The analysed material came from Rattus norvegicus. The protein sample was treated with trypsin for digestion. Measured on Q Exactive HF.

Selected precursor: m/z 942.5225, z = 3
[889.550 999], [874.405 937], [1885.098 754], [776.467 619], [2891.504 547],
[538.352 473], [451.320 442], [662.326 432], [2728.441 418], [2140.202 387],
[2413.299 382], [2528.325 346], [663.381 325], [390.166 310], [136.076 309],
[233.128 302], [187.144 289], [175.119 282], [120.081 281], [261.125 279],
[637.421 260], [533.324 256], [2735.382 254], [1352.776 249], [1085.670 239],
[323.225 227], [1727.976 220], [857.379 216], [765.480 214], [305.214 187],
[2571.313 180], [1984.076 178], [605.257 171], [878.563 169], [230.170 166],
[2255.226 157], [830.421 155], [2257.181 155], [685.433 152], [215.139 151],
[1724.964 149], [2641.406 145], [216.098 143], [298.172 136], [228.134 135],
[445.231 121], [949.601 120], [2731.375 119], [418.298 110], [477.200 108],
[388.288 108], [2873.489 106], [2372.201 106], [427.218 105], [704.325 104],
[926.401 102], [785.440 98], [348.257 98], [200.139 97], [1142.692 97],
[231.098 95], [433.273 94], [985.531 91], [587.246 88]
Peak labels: 451.320 (y1+ +K[TMTpro]); 538.352 (y2+ +S); 637.421 (y3+ +V); 765.480 (y4+ +Q); 878.563 (y5+ +L); 949.601 (y6+ +A); 433.273 (b1+ +[TMTpro]-Q); 663.381 (b3+ +VM); 776.467 (b4+ +I); 889.550 (b5+ +I); 1085.670 (b7+ +PV); 1142.692 (b8+ +G); 136.076 (imm(Y)); 305.214 (cleaved tag)
Proposed sequence: [TMTpro]-QVMIIPVGPAC[Carbamidomethyl]ENYALQVSK[TMTpro]
Certainty: very high
Modifications: a TMTpro tag on the N-terminus, carbamidomethylation on C11 and a TMTpro tag on K20
Error: -0.7 ppm
Matched intensity: 29%
Backbone bonds with an ion: 12 of 19
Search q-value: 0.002
Source protein: threonine--tRNA ligase (Tars3, A0A8I6AAW1)
Taxon: Rattus norvegicus
Precursor neutral mass: 2824.546 Da
Residues whose order the peaks leave open: V2-M3, P6-V7, P9-Y14